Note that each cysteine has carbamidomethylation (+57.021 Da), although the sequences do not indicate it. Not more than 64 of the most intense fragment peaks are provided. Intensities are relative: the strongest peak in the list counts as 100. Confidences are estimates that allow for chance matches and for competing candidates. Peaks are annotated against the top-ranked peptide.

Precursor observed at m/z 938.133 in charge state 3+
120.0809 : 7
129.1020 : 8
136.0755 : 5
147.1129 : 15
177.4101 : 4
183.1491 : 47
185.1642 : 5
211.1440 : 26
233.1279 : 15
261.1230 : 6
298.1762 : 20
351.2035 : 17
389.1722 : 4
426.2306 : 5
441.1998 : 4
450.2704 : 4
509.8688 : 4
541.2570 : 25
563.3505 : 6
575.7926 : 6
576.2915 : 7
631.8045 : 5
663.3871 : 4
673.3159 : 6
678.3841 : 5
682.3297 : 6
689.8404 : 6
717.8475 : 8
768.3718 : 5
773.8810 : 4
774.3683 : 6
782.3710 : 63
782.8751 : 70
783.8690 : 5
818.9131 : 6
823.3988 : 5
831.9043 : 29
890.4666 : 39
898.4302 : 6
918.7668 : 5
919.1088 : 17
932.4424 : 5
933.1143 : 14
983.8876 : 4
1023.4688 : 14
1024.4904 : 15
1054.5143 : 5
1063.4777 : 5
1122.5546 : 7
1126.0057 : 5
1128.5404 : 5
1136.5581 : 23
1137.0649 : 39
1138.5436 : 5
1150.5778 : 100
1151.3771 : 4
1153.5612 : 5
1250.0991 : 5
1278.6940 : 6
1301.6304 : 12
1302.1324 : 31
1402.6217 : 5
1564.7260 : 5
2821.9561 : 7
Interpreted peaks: 147.1129 y1, 351.2035 y3, 450.2704 y4, 563.3505 y5, 678.3841 y6, 890.4666 y8, 1150.5778 y10, 575.7926 y10(2+), 689.8404 y12(2+), 1136.5581 y21(2+), 1301.6304 y24(2+), 211.1440 b2, 298.1762 b3, 426.2306 b4, 541.2570 b5, 631.8045 b12(2+), 682.3297 b13(2+), 717.8475 b14(2+), 782.3710 b15(2+), 831.9043 b16(2+), 129.1020 y1-H2O, 673.3159 b13-H2O(2+), 823.3988 b16-NH3(2+), 183.1491 a2, 932.4424 p-NH3(3+), 233.1279 internal PY-CO, 261.1230 internal PY, 441.1998 internal PDDL, 120.0809 Imm-F, 136.0755 Imm-Y, 576.2915 y10(2+) 13C, 782.8751 b15(2+) 13C, 1137.0649 y21(2+) 13C, 1302.1324 y24(2+) 13C
Candidates:
1) PLSQDPQDRGPATAEVPYPDDLVGFK	confident
Mods: none; Formula: C125H190N32O42; Theoretical neutral mass: 2811.3715 Da; Share of listed intensity explained: 78%; Precursor neutral mass: 2811.377 Da

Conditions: Taxonomy: Homo sapiens. Sample conditions: method: Q Exactive, LC-MS/MS. Enzymatic digestion was performed using trypsin. Fragment ions were generated by HCD.